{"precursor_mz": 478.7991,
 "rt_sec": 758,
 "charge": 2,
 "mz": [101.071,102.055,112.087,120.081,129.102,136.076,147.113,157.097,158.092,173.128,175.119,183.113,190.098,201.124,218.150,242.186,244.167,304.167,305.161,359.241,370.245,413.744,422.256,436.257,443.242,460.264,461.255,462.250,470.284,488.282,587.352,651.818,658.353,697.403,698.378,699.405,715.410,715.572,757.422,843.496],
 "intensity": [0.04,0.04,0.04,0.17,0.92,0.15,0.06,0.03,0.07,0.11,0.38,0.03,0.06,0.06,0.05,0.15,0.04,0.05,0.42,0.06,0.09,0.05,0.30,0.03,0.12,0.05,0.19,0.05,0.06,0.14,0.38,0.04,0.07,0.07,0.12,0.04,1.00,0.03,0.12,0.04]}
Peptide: LKQVEALR
Match confidence: 99%
Runners-up: nothing close
Modified residues: none; Elemental formula: C42H77N13O12; Monoisotopic mass: 955.5815 Da; Share of listed intensity explained: 50%; Bond coverage: 6 of 7; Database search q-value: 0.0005; Stretches of unproven order: A6-L7
Peak identities: y6 715.410, y5 587.352, y1 175.119, y7 2+ 422.256, b2 242.186, y4 488.282, y6-NH3 698.378, b3 370.245, y6-H2O 697.403, y1-NH3 158.092, precursor-NH3 2+ 470.284, y3 359.241, y7-NH3 2+ 413.744, Imm-E 102.055, Imm-Q 101.071, Imm-R-NH3 112.087

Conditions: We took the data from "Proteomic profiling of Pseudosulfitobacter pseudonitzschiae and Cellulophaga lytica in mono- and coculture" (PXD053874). The study's record names Cellulophaga lytica and Pseudosulfitobacter pseudonitzschiae. Sample details: material: cells from agar colonies; medium: RMAR agar (1.2% agar). The sample was digested using trypsin. MS2 spectra: HCD, acquired on Orbitrap Exploris 480.